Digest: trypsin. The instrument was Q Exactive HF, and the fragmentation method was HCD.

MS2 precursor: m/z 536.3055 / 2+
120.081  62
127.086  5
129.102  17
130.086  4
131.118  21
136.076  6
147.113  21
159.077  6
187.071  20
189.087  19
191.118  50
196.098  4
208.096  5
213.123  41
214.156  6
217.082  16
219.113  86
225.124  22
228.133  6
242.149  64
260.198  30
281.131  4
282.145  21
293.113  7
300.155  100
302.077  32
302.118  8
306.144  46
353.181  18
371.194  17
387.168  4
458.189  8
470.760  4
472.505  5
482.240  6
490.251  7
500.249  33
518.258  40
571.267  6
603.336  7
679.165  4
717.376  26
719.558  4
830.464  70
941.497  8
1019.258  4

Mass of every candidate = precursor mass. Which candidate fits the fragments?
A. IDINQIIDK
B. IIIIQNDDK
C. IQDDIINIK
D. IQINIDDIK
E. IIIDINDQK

Result: D, IQINIDDIK.

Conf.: 99%
What each peak is: 129.102 y1-H2O | 130.086 y1-NH3 | 147.113 y1 | 214.156 a2 | 225.124 b2-NH3 | 242.149 b2 | 260.198 y2 | 458.189 int NIDD | 470.760 y8-H2O^2+ | 490.251 y4 | 603.336 y5 | 717.376 y6 | 830.464 y7 | 941.497 y8-NH3